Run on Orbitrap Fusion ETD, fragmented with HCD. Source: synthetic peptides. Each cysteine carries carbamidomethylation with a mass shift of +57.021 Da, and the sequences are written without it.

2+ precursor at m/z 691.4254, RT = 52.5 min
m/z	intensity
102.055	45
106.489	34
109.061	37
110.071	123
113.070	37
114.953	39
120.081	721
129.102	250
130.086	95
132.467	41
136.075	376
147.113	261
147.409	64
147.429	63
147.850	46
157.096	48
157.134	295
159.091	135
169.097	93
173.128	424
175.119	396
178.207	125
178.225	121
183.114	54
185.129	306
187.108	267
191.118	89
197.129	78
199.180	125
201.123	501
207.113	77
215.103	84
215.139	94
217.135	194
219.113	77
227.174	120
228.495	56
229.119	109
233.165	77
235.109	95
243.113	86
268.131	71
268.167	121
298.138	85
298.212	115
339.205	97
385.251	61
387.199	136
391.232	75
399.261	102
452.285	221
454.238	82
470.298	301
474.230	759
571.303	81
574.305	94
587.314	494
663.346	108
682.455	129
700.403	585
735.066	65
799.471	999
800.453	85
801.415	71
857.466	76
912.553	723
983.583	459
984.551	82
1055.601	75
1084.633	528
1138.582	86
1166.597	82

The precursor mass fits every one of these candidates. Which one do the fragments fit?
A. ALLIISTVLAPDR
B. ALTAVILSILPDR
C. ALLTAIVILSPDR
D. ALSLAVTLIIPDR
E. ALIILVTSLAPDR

Selected: C, ALLTAIVILSPDR.

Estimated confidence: almost certain, 99%
Peak labels: y1+ 175.12, y3+ 387.20, y4+ 474.23, y5+ 587.31, y6+ 700.40, y7+ 799.47, y8+ 912.55, y9+ 983.58, y10+ 1084.63, b2+ 185.13, b3+ 298.21, b4+ 399.26, b5+ 470.30, b7+ 682.46, y7-H2O++ 391.23, b5-H2O+ 452.29, a2+ 157.13, int LS-CO 173.13, int LS-H2O 183.11, int LT-H2O 197.13, int LL-CO 199.18, int LS 201.12, int LT 215.14, int LL 227.17, int TAIV 385.25